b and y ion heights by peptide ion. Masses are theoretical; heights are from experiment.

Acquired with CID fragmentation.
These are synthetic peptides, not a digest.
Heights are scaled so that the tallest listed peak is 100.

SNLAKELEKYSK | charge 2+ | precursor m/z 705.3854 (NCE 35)
(202.082,12.7) <b2>
(234.145,16.5) <y2>
(315.166,44.3) <b3>
(378.716,6.3) <b7^2+>
(386.203,24.0) <b4>
(397.208,46.8) <y3>
(443.237,2.5) <b8^2+>
(507.285,19.0) <b9^2+>
(512.787,10.1) <y8^2+>
(514.298,7.6) <b5>
(525.303,51.9) <y4>
(548.306,24.0) <y9^2+>
(588.817,11.4) <b10^2+>
(604.848,59.5) <y10^2+>
(632.333,34.2) <b11^2+>
(643.341,30.4) <b6>
(654.346,27.9) <y5>
(661.869,10.1) <y11^2+>
(756.425,21.5) <b7>
(767.430,45.6) <y6>
(885.468,60.7) <b8>
(896.472,100.0) <y7>
(1013.563,36.7) <b9>
(1024.567,84.8) <y8>
(1095.604,64.6) <y9>
(1176.626,41.8) <b10>
(1208.688,10.1) <y10>
(1263.658,21.5) <b11>

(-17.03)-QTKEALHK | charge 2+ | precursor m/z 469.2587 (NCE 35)
(147.113,17.0) <y1>
(213.087,21.0) <b2>
(271.134,5.0) <b5^2+>
(299.171,5.0) <y5^2+>
(341.182,13.0) <b3>
(363.219,11.0) <y6^2+>
(396.206,3.0) <b7^2+>
(397.256,1.0) <y3>
(413.743,1.0) <y7^2+>
(597.336,100.0) <y5>
(654.346,2.0) <b6>
(725.430,55.0) <y6>
(791.405,16.0) <b7>

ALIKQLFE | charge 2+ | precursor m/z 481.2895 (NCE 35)
(148.060,23.0) <y1>
(185.128,31.0) <b2>
(295.129,77.0) <y2>
(298.213,12.0) <b3>
(334.229,2.0) <b6^2+>
(389.229,15.0) <y6^2+>
(408.213,29.0) <y3>
(426.307,4.0) <b4>
(445.771,5.0) <y7^2+>
(536.271,5.0) <y4>
(554.366,3.0) <b5>
(664.366,39.0) <y5>
(667.450,77.0) <b6>
(777.451,81.0) <y6>
(814.519,100.0) <b7>

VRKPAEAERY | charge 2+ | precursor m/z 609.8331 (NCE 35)
(256.177,15.0) <b2>
(338.182,29.0) <y2>
(384.272,22.0) <b3>
(418.201,7.0) <y7^2+>
(441.246,3.0) <b8^2+>
(467.225,9.0) <y3>
(481.325,5.0) <b4>
(482.248,8.0) <y8^2+>
(519.296,100.0) <b9^2+>
(538.262,57.0) <y4>
(552.362,23.0) <b5>
(560.299,7.0) <y9^2+>
(667.305,3.0) <y5>
(681.404,50.0) <b6>
(738.342,6.0) <y6>
(752.441,12.0) <b7>
(835.394,53.0) <y7>
(881.484,45.0) <b8>
(963.489,42.0) <y8>
(1037.585,1.0) <b9>